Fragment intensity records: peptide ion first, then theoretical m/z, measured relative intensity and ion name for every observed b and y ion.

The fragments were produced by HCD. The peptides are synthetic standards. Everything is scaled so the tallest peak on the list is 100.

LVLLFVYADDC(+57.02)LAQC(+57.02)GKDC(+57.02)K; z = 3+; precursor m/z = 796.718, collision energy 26
<pre>
147.113 2 (y1)
213.160 59 (b2)
307.143 18 (y2)
326.244 57 (b3)
422.170 5 (y3)
439.328 12 (b4)
586.396 8 (b5)
607.287 5 (y5)
620.268 2 (y10 2+)
677.781 2 (y11 2+)
685.465 3 (b6)
735.294 9 (y12 2+)
767.317 7 (y6)
770.813 24 (y13 2+)
852.345 65 (y14 2+)
895.376 4 (y7)
901.879 52 (y15 2+)
966.413 10 (y8)
975.413 100 (y16 2+)
1031.955 42 (y17 2+)
1079.497 3 (y9)
1088.497 49 (y18 2+)
1138.031 2 (y19 2+)
1239.528 5 (y10)
1354.555 3 (y11)
1469.582 3 (y12)
1540.619 4 (y13)
1703.682 2 (y14)
</pre>

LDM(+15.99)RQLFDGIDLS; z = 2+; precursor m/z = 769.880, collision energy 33
<pre>
106.050 4 (y1)
219.134 48 (y2)
229.118 100 (b2)
334.161 7 (y3)
387.202 26 (b6 2+)
447.245 6 (y4)
460.737 9 (b7 2+)
504.266 4 (y5)
518.250 45 (b8 2+)
532.255 16 (b4)
546.761 49 (b9 2+)
603.303 9 (b10 2+)
660.313 36 (b5)
660.816 35 (b11 2+)
717.358 3 (b12 2+)
773.397 78 (b6)
920.466 67 (b7)
1035.493 43 (b8)
1092.514 100 (b9)
1205.598 25 (b10)
1320.625 67 (b11)
</pre>

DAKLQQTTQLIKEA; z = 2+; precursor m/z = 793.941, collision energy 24
<pre>
187.071 1 (b2)
219.098 3 (y2)
315.166 13 (b3)
347.193 93 (y3)
428.250 27 (b4)
460.277 18 (y4)
507.764 7 (b9 2+)
556.309 16 (b5)
564.306 18 (b10 2+)
573.361 9 (y5)
620.848 8 (b11 2+)
684.367 11 (b6)
684.896 6 (b12 2+)
700.909 24 (y12 2+)
701.419 14 (y6)
736.428 37 (y13 2+)
749.417 100 (b13 2+)
785.415 58 (b7)
802.467 8 (y7)
886.463 5 (b8)
903.515 12 (y8)
1014.521 13 (b9)
1031.573 12 (y9)
1127.605 21 (b10)
1159.632 17 (y10)
1240.690 44 (b11)
1272.716 15 (y11)
1368.785 1 (b12)
</pre>

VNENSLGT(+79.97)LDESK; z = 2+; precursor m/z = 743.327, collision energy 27
<pre>
147.113 11 (y1)
214.119 83 (b2)
234.145 39 (y2)
343.161 45 (b3)
363.187 20 (y3)
457.204 18 (b4)
478.214 37 (y4)
544.236 16 (b5)
591.298 21 (y5)
636.771 15 (y11 2+)
657.320 21 (b6)
693.793 16 (y12 2+)
772.312 10 (y6)
829.334 100 (y7)
942.418 55 (y8)
1029.450 61 (y9)
1123.467 7 (b10)
1143.493 55 (y10)
1272.536 45 (y11)
1386.578 9 (y12)
</pre>

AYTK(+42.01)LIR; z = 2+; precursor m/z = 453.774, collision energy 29
<pre>
175.119 12 (y1)
235.108 15 (b2)
286.200 2 (y4 2+)
288.203 11 (y2)
336.155 1 (b3)
336.724 16 (y5 2+)
401.287 29 (y3)
418.255 7 (y6 2+)
571.393 30 (y4)
672.440 100 (y5)
835.504 4 (y6)
</pre>

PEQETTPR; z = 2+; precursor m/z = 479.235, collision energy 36
<pre>
175.119 11 (y1)
227.103 41 (b2)
272.172 38 (y2)
355.161 12 (b3)
373.219 11 (y3)
474.267 45 (y4)
603.310 39 (y5)
731.368 100 (y6)
860.411 76 (y7)
</pre>

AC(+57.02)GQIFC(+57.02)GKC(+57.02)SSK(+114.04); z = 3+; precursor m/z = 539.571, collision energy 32
<pre>
232.075 100 (b2)
261.156 56 (y1)
289.096 12 (b3)
348.188 19 (y2)
362.176 4 (y5 2+)
417.155 27 (b4)
435.220 9 (y3)
470.702 18 (y7 2+)
530.239 21 (b5)
544.237 28 (y8 2+)
595.250 18 (y4)
600.779 12 (y9 2+)
664.808 39 (y10 2+)
677.308 5 (b6)
693.319 15 (y11 2+)
723.345 41 (y5)
780.367 62 (y6)
940.398 75 (y7)
1087.466 70 (y8)
1200.550 20 (y9)
</pre>

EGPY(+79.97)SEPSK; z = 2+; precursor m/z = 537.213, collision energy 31
<pre>
147.113 6 (y1)
234.145 6 (y2)
331.198 29 (y3)
444.181 100 (y7 2+)
460.240 4 (y4)
472.692 12 (y8 2+)
547.272 10 (y5)
790.302 7 (y6)
887.355 5 (y7)
</pre>

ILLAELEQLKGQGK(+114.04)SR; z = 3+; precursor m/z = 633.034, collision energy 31
<pre>
175.119 3 (y1)
227.175 41 (b2)
262.151 3 (y2)
340.259 4 (b3)
437.746 2 (y7 2+)
540.339 2 (b5)
558.318 4 (y9 2+)
561.310 7 (y4)
622.839 8 (y10 2+)
679.381 14 (y11 2+)
743.902 24 (y12 2+)
746.390 26 (y6)
779.421 68 (y13 2+)
835.963 100 (y14 2+)
874.485 11 (y7)
892.505 18 (y15 2+)
987.569 5 (y8)
1115.628 4 (y9)
1244.671 2 (y10)
</pre>